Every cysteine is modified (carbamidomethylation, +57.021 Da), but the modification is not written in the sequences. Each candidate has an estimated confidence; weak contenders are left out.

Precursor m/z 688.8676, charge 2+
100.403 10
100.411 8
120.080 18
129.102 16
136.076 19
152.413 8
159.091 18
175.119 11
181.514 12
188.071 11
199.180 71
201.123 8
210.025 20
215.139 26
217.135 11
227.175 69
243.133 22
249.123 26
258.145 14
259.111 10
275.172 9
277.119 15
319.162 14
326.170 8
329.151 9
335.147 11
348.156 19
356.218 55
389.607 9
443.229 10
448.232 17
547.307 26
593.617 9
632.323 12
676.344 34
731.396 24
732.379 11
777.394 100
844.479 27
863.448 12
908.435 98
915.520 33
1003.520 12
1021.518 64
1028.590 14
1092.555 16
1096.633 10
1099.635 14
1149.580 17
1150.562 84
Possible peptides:
* LLELMTEVLCR (0.99)
Chemical formula: C59H105N15O18S2 | Monoisotopic mass: 1375.7203 Da | Intensity explained: 58% | Bonds covered: 10 of 10 | Residues whose order the peaks leave open: none
Ion assignments:
175.119,y(1)
199.180,a(2)
215.139,int LE-CO
227.175,b(2)
243.133,int LE
335.147,y(2)
356.218,b(3)
448.232,y(3)
547.307,y(4)
632.323,y(10) 2+
676.344,y(5)
777.394,y(6)
908.435,y(7)
1021.518,y(8)
1150.562,y(9)

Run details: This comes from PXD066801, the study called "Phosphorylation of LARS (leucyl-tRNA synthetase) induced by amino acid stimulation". The sample under study is from Homo sapiens. Recorded for this sample: strain: HEK293T; material: cells; genotype: overexpression of FLAG-tagged LARS; extract: anti-FLAG affinity purification, in-gel digest of LARS band. The proteins were cleaved with trypsin. For these measurements the instrument was Orbitrap Eclipse.